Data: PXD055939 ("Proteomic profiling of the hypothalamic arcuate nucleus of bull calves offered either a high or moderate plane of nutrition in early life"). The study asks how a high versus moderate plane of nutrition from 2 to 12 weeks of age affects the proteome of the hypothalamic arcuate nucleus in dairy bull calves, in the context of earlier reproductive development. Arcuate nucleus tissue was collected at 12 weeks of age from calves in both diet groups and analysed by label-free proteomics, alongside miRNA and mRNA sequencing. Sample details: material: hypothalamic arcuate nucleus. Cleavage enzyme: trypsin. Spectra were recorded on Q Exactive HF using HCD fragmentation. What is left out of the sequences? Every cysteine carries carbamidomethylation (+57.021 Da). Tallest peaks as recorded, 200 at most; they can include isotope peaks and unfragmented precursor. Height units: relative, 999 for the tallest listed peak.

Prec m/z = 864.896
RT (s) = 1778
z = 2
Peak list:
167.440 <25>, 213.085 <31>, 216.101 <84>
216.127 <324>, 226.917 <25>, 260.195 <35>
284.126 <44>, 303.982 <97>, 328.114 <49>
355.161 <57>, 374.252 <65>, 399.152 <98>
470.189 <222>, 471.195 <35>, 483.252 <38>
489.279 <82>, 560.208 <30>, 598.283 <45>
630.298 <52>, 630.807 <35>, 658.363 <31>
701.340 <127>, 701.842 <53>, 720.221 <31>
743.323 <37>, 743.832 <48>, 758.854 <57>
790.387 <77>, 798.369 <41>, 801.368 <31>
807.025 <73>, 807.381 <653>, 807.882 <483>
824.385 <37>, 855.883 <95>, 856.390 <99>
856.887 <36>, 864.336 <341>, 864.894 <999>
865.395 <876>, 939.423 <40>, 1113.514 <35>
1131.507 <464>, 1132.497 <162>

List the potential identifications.
1) DPDAAKPEDWDDRAK (99%)

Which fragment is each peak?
[(374.252, "y3 +RAK"), (489.279, "y4 +D"), (790.387, "y6 +WD"), (1131.507, "y9 +PED"), (630.298, "y10²⁺ +K"), (701.340, "y12²⁺ +AA"), (758.854, "y13²⁺ +D"), (807.381, "y14²⁺ +P"), (213.085, "b2 +DP"), (328.114, "b3 +D"), (399.152, "b4 +A"), (470.189, "b5 +A"), (598.283, "b6 +K"), (824.385, "b8 +PE"), (798.369, "y14-H2O²⁺"), (855.883, "prec-H2O²⁺"), (864.894, "prec²⁺"), (284.126, "PDA internal"), (355.161, "PDAA internal"), (471.195, "b5 M+1"), (701.842, "y12²⁺ M+1"), (807.882, "y14²⁺ M+1"), (856.390, "prec-H2O²⁺ M+1"), (856.887, "prec-H2O²⁺ M+2"), (865.395, "prec²⁺ M+1")]

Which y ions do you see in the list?
y3, y4, y6, y9, y10, y12, y13 and y14.

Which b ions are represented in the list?
b2, b3, b4, b5, b6 and b8.